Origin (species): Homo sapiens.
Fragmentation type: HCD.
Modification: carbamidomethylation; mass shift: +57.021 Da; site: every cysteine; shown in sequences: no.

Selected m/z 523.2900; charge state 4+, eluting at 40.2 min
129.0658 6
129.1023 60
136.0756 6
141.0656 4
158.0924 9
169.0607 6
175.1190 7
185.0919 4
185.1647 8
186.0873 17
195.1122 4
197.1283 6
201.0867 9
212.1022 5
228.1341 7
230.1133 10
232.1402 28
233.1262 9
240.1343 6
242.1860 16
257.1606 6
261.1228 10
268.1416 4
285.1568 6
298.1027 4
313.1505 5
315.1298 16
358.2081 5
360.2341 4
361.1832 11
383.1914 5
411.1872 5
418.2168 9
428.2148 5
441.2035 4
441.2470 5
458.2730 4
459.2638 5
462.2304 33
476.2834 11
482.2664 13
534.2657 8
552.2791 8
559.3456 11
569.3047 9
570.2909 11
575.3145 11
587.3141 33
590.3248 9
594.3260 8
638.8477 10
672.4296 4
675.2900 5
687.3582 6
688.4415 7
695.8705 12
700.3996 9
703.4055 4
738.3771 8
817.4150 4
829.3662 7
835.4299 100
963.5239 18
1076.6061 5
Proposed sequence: KQTTQINAELKPYITEGR (90%)
Monoisotopic mass: 2089.1168 Da
Error: +6.7 ppm
Cleavages seen: 14 of 17
Taxon: Homo sapiens
Measured neutral mass: 2089.131 Da
Stretches of unproven order: K1-Q2, T4-Q5, A8-E9
Assigned peaks:
- 136.0756: immonium Y
- 158.0924: y1-NH3
- 175.1190: y1
- 186.0873: internal NA
- 201.0867: internal AE
- 212.1022: internal QT-H2O
- 228.1341: internal IN
- 230.1133: internal QT
- 232.1402: y2
- 233.1262: internal PY-CO
- 240.1343: b2-NH3
- 242.1860: internal LK
- 257.1606: b2
- 261.1228: internal PY
- 285.1568: b5-H2O++
- 315.1298: internal NAE
- 358.2081: b3
- 361.1832: y3
- 418.2168: y7++
- 428.2148: internal INAE
- 441.2470: b4-H2O
- 462.2304: y4
- 482.2664: y8++
- 569.3047: b5-H2O
- 570.2909: b5-NH3
- 575.3145: y5
- 587.3141: b5
- 594.3260: y10-H2O++
- 638.8477: y11++
- 687.3582: y12-NH3++
- 695.8705: y12++
- 700.3996: b6
- 738.3771: y6
- 817.4150: y7-H2O
- 835.4299: y7
- 963.5239: y8
- 1076.6061: y9